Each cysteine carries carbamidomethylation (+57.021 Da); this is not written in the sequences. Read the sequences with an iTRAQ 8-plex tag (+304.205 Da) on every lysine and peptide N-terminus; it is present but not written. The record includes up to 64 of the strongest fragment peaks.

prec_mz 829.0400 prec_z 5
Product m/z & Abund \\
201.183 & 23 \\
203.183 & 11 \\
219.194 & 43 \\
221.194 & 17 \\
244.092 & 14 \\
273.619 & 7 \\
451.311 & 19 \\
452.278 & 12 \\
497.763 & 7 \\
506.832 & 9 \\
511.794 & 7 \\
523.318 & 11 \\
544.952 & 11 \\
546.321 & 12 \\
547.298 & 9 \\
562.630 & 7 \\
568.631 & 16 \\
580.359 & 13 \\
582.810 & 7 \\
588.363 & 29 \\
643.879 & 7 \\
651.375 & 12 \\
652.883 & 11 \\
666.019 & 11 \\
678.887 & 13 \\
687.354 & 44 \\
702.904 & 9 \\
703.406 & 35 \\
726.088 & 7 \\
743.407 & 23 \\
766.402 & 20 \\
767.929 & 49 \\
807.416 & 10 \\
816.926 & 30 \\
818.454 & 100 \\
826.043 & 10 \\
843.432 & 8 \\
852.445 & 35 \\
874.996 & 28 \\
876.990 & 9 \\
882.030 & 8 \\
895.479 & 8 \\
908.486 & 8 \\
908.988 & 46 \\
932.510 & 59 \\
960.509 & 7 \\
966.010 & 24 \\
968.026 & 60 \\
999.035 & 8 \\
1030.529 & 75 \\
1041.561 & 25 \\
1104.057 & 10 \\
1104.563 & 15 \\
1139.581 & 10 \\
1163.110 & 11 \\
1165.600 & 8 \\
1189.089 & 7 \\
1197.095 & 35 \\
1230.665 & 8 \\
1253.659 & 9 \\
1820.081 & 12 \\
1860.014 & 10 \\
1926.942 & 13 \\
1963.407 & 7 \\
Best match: FAQDTGKEMALNEYADLTETEYKEK (confidence 0.99)
Modified residues: only the fixed ones | Precursor error: -0.3 ppm | Matched intensity: 46% | Bond coverage: 16 of 24 | Measured neutral mass: 4140.164 Da | Residues the ladder does not order: T5-K7, M9-Y14, E24-K25
Peaks accounted for: 580.359 (y2 +EK), 506.832 (y3^2 +K), 588.363 (y4^2 +Y), 652.883 (y5^2 +E), 703.406 (y6^2 +T), 767.929 (y7^2 +E), 818.454 (y8^2 +T), 874.996 (y9^2 +L), 932.510 (y10^2 +D), 968.026 (y11^2 +A), 452.278 (b1 +F), 523.318 (b2 +A), 651.375 (b3 +Q), 766.402 (b4 +D), 678.887 (b7^2 +TGK), 743.407 (b8^2 +E), 1104.057 (b14^2), 1139.581 (b15^2 +A), 1197.095 (b16^2 +D), 643.879 (y5-H2O^2), 244.092 (internal-QD), 1104.563 (b14^2 isotope)

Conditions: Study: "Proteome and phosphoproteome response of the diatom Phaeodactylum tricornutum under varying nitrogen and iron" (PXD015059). The sample was taken from Phaeodactylum tricornutum. Trypsin digestion, iTRAQ 8-plex labelling, fractionation, IMAC phosphopeptide enrichment for phospho runs, LC-MS/MS on LTQ Orbitrap Velos or Velos Pro. Experimental condition: material: cells; fraction: fraction 3. Acquisition instrument: LTQ Orbitrap Velos.